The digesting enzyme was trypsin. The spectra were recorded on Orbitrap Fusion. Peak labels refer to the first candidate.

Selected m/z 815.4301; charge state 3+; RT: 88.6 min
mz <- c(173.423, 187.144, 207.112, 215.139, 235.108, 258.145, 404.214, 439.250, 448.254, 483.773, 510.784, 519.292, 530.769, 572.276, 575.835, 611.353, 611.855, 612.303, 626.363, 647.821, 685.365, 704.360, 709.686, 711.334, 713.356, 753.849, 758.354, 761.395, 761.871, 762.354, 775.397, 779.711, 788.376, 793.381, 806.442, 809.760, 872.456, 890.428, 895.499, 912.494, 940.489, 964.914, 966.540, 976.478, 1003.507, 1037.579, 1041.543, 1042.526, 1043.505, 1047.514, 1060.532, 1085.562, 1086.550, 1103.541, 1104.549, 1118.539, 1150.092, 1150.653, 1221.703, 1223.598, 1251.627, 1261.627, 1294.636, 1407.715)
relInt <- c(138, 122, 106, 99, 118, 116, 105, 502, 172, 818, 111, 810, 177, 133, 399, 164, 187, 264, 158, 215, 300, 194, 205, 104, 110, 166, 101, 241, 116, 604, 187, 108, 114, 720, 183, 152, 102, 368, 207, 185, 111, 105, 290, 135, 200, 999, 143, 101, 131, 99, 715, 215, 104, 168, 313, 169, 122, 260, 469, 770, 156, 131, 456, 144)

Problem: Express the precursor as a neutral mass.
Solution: The neutral mass is 2443.268 Da, from (m/z − 1.00728) × 3.

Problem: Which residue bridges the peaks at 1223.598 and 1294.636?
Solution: Spacing 71.038 -> alanine (A), residue mass 71.037.

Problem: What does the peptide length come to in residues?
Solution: 22 residues.

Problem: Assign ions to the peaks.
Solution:
404.214,y(3)
775.397,y(6)
890.428,y(7)
1003.507,y(8)
1060.532,y(9)
530.769,y(9) 2+
1223.598,y(10)
612.303,y(10) 2+
1294.636,y(11)
647.821,y(11) 2+
1407.715,y(12)
704.360,y(12) 2+
626.363,b(5)
895.499,b(8)
448.254,b(8) 2+
966.540,b(9)
483.773,b(9) 2+
1037.579,b(10)
519.292,b(10) 2+
1150.653,b(11)
575.835,b(11) 2+
1221.703,b(12)
611.353,b(12) 2+
1085.562,b(20) 2+
258.145,y(2)-NH3
1042.526,y(9)-H2O
1043.505,y(9)-NH3
439.250,b(8)-H2O 2+
510.784,b(10)-NH3 2+
809.760,prec-NH3 3+
207.112,internal-AY-CO
235.108,internal-AY
611.855,b(12) 2+ M+1

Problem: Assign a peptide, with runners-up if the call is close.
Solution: RIINEPTAAALAYGLDNEKEQK - 0.99

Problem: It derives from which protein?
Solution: Chaperone protein DnaK (dnaK, A0A3E2VLI7, Enterocloster citroniae), residues 143 to 164 (shared; other genes: 2).